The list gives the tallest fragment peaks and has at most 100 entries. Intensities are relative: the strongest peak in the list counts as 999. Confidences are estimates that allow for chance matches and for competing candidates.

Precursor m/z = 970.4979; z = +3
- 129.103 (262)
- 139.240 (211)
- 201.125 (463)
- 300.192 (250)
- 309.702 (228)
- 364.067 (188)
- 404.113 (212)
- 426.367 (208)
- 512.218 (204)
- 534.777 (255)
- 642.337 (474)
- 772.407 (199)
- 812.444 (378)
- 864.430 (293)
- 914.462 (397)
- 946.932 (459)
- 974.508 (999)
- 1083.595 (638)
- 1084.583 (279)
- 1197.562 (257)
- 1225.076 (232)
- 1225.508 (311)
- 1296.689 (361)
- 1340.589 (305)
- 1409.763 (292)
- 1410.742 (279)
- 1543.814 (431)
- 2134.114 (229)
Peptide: RAGITPEEVDEVIM[Oxidation]GNVLSAGLGQNPAR, highly likely, 90%
Mods: oxidation on M14 | Chemical formula: C122H205N37O43S | Monoisotopic mass: 2908.4713 Da | Share of listed intensity explained: 34% | Bonds covered: 8 of 27 | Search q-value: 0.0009 | Measured neutral mass: 2908.472 Da | Order not shown by the fragments: R1-D10, V12-I13, M14-G15, L18-A20, G21-L22, G23-R28
Peak labels: y11 1083.595; y6 642.337; y8 812.444; y13 1296.689; b16 2+ 864.430; b13 1409.763; b11 1197.562; b10 2+ 534.777; int VLS 300.192

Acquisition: Organism(s): Acididesulfobacillus acetoxydans. Sample details: strain: DSM 29876; material: cells; medium: anoxic basal medium with glycerol and yeast extract; time: mid-exponential phase; treatment: nitrate as electron acceptor (20 mM nitrate). The enzyme used for digestion was trypsin. Fragment spectra were generated by HCD and measured on Orbitrap Exploris 480.